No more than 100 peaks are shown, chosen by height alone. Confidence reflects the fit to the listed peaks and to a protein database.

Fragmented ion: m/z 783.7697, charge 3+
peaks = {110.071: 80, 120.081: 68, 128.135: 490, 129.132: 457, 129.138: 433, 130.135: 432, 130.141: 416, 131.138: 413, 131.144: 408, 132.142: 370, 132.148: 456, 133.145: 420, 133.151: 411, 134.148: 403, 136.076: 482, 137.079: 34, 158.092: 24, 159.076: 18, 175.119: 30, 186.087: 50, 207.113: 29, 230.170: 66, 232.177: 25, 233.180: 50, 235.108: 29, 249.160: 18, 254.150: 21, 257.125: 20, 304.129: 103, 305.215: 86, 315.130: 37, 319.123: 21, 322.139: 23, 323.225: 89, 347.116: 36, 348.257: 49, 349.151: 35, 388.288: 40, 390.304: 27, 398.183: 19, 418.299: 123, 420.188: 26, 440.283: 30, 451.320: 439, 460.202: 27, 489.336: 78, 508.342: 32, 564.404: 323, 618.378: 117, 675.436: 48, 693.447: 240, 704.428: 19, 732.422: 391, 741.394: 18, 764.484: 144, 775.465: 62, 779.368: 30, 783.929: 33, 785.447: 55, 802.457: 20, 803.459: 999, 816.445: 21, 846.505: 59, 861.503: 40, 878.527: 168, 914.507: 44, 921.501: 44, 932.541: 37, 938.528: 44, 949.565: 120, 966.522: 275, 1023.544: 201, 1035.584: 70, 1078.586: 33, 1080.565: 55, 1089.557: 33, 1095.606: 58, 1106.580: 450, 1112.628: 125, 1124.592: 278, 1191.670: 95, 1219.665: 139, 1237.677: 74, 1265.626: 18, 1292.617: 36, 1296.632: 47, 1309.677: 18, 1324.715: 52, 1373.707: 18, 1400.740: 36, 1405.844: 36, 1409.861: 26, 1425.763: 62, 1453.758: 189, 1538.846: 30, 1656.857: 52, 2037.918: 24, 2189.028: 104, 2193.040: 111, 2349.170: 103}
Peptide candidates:
#1 (+304.21)-IAENAYGTIYANAELK(+304.21)	confident
Share of listed intensity explained: 86%; Bonds covered: 15 of 15; Protein match: Contactin-1 (Cntn1, Q63198); Position in protein: 392-407; Observed mass: 2348.287 Da; Stretches of unproven order: none
Fragment assignments:
128.135 reporter
129.132 reporter
129.138 reporter
130.135 reporter
130.141 reporter
131.138 reporter
131.144 reporter
132.142 reporter
132.148 reporter
133.145 reporter
133.151 reporter
134.148 reporter
136.076 Imm-Y
137.079 Imm-Y 13C
158.092 internal NA-28
159.076 internal GT
186.087 internal NA
207.113 internal AY-28
235.108 internal AY
257.125 internal ANA
304.129 internal YGT-18
305.215 cleaved tag
315.130 internal AEN
322.139 internal YGT
349.151 internal NAY
390.304 a1
418.299 b1
420.188 internal YANA
451.320 y1
489.336 b2
564.404 y2
618.378 b3
675.436 y3-18
693.447 y3
704.428 a4
732.422 b4
764.484 y4
775.465 a5
785.447 b5-18
803.459 b5
861.503 y5-17
878.527 y5
932.541 y6-17
938.528 a6
949.565 y6
966.522 b6
1023.544 b7
1095.606 y7-17
1106.580 b8-18
1112.628 y7
1124.592 b8
1219.665 b9-18
1237.677 b9
1400.740 b10
1453.758 b11-18
1656.857 b13

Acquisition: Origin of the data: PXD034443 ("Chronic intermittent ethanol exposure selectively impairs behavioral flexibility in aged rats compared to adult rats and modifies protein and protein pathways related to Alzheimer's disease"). The sample was obtained from Rattus norvegicus. Experimental condition: material: hippocampus; time: aged (70 weeks old at start); tmt mix: ethanol gavage and water gavage rats; fraction: 4. Digest: trypsin. Instrument for these spectra: Q Exactive HF.